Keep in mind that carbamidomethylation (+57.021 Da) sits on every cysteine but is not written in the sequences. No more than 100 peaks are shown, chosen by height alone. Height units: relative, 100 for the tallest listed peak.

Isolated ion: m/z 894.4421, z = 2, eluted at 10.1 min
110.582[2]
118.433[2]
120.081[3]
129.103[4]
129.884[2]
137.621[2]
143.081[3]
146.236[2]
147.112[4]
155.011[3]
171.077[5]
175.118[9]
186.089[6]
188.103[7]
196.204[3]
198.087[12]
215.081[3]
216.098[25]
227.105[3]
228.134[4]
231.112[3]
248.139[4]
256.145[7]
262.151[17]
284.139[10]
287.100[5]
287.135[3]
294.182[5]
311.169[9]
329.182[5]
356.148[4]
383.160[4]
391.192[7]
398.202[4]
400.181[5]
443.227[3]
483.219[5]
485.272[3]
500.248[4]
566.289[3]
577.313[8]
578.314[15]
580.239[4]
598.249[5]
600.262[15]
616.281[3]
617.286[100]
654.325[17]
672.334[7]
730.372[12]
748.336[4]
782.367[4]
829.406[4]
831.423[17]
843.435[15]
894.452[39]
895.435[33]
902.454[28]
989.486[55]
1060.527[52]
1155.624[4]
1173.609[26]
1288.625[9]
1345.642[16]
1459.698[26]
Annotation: [(175.118, "y1"), (262.151, "y2"), (391.192, "y3"), (617.286, "y5"), (730.372, "y6"), (831.423, "y7"), (902.454, "y8"), (989.486, "y9"), (1060.527, "y10"), (1173.609, "y11"), (1288.625, "y12"), (1345.642, "y13"), (1459.698, "y14"), (216.098, "b2"), (329.182, "b3"), (443.227, "b4"), (500.248, "b5"), (600.262, "y5-NH3"), (198.087, "b2-H2O"), (311.169, "b3-H2O"), (483.219, "b5-NH3"), (598.249, "b6-NH3"), (782.367, "b8-NH3"), (188.103, "a2"), (228.134, "int LN"), (287.100, "int NGD"), (400.181, "int LNGD")]
Sequence: NTLNGDLASATIPEESR, 99%
Elemental formula: C73H122N22O30 | Calculated mass: 1786.8697 Da | Precursor error: -0.0 ppm | Matched intensity: 66% | Backbone bonds with an ion: 14 of 16 | Measured neutral mass: 1786.870 Da | Order not fixed by the main ion series: N1-T2, P13-E14

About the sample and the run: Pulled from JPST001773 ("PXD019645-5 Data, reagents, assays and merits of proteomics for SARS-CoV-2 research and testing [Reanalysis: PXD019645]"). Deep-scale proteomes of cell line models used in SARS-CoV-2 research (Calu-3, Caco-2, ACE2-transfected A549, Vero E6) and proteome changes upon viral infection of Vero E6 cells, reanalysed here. Protease used: trypsin. Acquired on Orbitrap Fusion Lumos.